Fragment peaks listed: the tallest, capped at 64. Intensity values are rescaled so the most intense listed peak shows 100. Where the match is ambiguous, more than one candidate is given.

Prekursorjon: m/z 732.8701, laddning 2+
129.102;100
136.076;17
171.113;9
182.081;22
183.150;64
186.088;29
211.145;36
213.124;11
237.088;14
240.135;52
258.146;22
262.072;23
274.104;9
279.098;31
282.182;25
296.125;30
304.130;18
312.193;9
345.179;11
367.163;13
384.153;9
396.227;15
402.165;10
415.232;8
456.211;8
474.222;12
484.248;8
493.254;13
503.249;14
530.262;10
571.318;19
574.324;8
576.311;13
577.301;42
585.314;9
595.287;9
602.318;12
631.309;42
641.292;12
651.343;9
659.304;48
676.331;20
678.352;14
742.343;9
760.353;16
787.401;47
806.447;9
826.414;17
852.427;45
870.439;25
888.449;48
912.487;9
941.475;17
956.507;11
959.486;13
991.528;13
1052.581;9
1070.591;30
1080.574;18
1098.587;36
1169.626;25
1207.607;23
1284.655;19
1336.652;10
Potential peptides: {"KESEGGAKTPIANY": "confident"}
PTMs: none
Formula: C63H101N17O23
Bonds covered: 11 of 13
Neutral mass: 1463.726 Da
Ions assigned: 183.150: internal PI-CO, 240.135: b2-H2O, 888.449: b9, 659.304: b7, 787.401: b8, 577.301: y5, 631.309: a7, 211.145: internal PI, 1098.587: b11, 279.098: y2-NH3, 296.125: y2, 1070.591: a11, 186.088: internal AN, 870.439: b9-H2O, 1169.626: b12, 282.182: internal PIA, 1207.607: y12, 258.146: b2, 182.081: y1, 1080.574: b11-H2O, 136.076: imm. Y, 396.227: internal PIAN, 678.352: y6, 367.163: y3, 991.528: y10, 493.254: b10^2+, 576.311: b12-H2O^2+, 641.292: b7-H2O, 474.222: b4, 345.179: b3, 1336.652: y13, 312.193: internal TPI, 585.314: b12^2+, 806.447: y7, 274.104: internal SEG, 484.248: b10-H2O^2+, 456.211: b4-H2O

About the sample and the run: Source species: Caenorhabditis elegans. The sample: strain: syp-4::ha(ie29); gfp::cosa-1(meIs8); genotype: HA-tagged SYP-4, GFP-tagged COSA-1; material: meiotic nuclei from germline; time: young adult (48 hours after L1); medium: peptone-enriched nematode growth medium with E. coli OP50; treatment: bait: anti-HA antibody (SYP-4::HA); extract: anti-HA immunoprecipitation, in-gel digestion. Peptides were produced with chymotrypsin as the protease.